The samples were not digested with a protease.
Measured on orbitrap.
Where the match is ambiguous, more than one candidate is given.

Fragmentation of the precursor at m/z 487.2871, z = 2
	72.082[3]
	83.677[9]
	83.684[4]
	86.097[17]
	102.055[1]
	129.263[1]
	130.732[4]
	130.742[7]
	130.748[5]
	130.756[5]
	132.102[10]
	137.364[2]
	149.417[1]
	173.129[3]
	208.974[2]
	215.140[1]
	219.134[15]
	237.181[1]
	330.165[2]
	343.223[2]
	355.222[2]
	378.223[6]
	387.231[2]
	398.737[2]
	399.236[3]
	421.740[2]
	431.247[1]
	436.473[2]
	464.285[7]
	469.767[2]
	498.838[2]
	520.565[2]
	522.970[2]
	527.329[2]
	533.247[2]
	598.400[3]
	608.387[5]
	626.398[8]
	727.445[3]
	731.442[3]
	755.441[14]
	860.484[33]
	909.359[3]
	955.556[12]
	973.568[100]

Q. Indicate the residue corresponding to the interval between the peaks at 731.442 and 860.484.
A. The separation is 129.042, consistent with glutamate (E) at residue mass 129.043.

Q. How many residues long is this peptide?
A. 8 residues in total.

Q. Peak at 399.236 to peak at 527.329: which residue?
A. The spacing of 128.093 matches lysine (K), whose residue mass is 128.095.

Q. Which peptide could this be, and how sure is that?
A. LERKVESL
Probability: 99%

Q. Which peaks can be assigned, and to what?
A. {"72.082": "V immonium", "86.097": "L/I immonium", "102.055": "E immonium", "132.102": "y1", "215.140": "a2", "219.134": "y2", "330.165": "y3-H2O", "378.223": "b6++", "399.236": "b3", "421.740": "b7++", "527.329": "b4", "598.400": "a5", "608.387": "b5-H2O", "626.398": "b5", "727.445": "a6", "731.442": "y6", "755.441": "b6", "860.484": "y7", "973.568": "precursor"}

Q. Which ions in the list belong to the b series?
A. b3, b4, b5, b6 and b7.

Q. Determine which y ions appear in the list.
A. y1, y2, y6 and y7.